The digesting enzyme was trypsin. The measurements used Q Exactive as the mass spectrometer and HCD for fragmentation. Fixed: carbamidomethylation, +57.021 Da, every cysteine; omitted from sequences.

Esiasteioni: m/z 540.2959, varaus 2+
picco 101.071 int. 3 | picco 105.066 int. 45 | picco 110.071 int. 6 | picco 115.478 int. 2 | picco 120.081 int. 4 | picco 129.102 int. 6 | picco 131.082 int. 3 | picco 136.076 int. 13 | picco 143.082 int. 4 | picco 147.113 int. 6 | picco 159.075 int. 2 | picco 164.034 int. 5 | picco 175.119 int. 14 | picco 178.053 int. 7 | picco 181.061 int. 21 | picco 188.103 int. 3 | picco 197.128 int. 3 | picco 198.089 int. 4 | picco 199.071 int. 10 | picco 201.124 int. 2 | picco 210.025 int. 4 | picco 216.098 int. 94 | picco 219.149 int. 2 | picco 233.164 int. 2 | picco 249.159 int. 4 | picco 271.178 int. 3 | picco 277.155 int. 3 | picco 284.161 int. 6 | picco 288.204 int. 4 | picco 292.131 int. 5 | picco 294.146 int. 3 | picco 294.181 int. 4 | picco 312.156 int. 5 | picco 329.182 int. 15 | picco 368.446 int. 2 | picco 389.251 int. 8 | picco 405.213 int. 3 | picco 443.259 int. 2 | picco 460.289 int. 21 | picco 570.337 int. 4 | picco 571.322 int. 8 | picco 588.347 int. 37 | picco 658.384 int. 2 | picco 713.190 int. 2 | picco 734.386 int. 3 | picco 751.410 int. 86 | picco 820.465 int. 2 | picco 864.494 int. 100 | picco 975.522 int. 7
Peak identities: 101.071 [Q immonium], 136.076 [Y immonium], 175.119 [y1], 188.103 [a2], 198.089 [b2-H2O], 199.071 [b2-NH3], 216.098 [b2], 249.159 [internal-LY-CO], 271.178 [y2-NH3], 277.155 [internal-LY], 288.204 [y2], 292.131 [internal-YQ], 312.156 [b3-NH3], 329.182 [b3], 389.251 [y3], 405.213 [internal-QLY], 443.259 [y4-NH3], 460.289 [y4], 570.337 [y5-H2O], 571.322 [y5-NH3], 588.347 [y5], 734.386 [y6-NH3], 751.410 [y6], 864.494 [y7], 975.522 [y8-NH3]
Leading candidate: SQLYQATIR - secure
Precursor mass error: +0.1 ppm
Explained intensity: 76%